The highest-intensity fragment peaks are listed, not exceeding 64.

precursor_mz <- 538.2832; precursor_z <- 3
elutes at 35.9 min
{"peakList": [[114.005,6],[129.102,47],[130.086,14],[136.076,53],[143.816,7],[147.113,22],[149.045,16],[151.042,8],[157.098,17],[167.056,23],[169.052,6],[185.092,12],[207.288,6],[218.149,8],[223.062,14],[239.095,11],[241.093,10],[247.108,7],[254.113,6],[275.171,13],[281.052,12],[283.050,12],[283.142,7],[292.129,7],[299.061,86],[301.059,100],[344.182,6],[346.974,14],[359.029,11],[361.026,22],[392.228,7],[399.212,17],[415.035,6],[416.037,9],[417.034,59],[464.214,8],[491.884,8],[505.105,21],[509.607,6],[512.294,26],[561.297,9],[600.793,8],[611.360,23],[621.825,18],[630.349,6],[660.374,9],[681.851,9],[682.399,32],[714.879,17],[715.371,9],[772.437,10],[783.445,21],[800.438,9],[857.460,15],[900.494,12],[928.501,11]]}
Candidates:
  SPSVYFSGKVDKNGK, probability 90%
Mods: none | Monoisotopic mass: 1611.8257 Da | Precursor mass error: +1.3 ppm | Bond coverage: 5 of 14 | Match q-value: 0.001 | Organism: Bacillus atrophaeus | Precursor neutral mass: 1611.828 Da | Order not fixed by the main ion series: S1-P2, S3-V4, Y5-K9, D11-G14
Identified fragments:
| m/z | ion |
|---|---|
| 136.076 | immonium Y |
| 129.102 | y1-18 |
| 147.113 | y1 |
| 621.825 | y11^2 |
| 157.098 | a2 |
| 714.879 | y13^2 |
| 130.086 | y1-17 |
| 185.092 | b2 |
| 561.297 | y5 |
| 660.374 | y6 |
| 254.113 | b3-18 |
Likely co-fragmented peptide: AGYTAVISHR (2+), giving b3 292.129, y3 399.212, b5 464.214, y4 512.294, y5 611.360, y6 682.399, y7 783.445

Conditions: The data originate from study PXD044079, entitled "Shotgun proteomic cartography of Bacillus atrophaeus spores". The sample is from Bacillus atrophaeus ATCC 9372. Proteolysis: trypsin. Instrument = Q Exactive HF.